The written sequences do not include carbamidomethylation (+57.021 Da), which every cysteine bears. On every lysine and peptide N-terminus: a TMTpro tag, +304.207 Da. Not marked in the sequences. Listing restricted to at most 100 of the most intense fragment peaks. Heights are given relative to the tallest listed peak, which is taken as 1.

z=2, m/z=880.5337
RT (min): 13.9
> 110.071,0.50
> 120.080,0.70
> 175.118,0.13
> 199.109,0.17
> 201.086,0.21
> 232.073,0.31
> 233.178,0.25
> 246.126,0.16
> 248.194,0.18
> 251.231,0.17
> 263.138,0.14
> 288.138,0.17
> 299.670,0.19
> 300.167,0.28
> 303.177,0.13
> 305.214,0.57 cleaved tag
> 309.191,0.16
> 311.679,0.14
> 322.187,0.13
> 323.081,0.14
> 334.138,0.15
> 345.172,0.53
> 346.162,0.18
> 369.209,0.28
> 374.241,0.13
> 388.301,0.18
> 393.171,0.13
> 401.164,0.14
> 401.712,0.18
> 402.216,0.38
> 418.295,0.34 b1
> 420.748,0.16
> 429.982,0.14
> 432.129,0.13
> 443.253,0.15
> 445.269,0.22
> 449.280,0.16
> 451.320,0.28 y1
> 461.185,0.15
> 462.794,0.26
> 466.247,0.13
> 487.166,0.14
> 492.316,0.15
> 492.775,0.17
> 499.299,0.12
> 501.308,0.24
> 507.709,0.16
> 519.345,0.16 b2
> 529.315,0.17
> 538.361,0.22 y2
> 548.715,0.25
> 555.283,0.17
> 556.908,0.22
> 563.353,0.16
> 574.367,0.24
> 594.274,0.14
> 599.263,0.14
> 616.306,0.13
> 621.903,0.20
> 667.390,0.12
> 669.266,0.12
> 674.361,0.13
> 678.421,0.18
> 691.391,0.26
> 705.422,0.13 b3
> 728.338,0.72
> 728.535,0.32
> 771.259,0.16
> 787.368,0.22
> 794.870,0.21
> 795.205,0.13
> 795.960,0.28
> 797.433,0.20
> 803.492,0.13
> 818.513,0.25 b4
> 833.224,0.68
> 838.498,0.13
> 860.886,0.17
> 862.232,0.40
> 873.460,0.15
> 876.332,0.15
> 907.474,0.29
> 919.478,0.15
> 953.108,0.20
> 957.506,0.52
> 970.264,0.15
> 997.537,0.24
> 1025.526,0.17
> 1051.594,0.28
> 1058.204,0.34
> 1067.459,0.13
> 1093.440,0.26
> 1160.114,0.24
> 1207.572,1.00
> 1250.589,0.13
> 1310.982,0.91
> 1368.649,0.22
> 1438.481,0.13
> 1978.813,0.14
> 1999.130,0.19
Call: LTWLYQLSK
Reliability: highly likely
Next best: none
Monoisotopic mass: 1759.0529 Da
Backbone bonds with an ion: 6 of 8
Source protein: Cullin-1 (CUL1, Q13616)
Taxon: Homo sapiens
Stretches of unproven order: Y5-L7

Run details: Sample organism: Homo sapiens. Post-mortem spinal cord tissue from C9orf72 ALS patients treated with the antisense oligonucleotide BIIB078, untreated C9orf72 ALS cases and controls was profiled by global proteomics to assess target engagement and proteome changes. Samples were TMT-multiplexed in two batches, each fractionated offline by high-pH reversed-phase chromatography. Protease used: trypsin. Acquisition: HCD on Orbitrap Astral.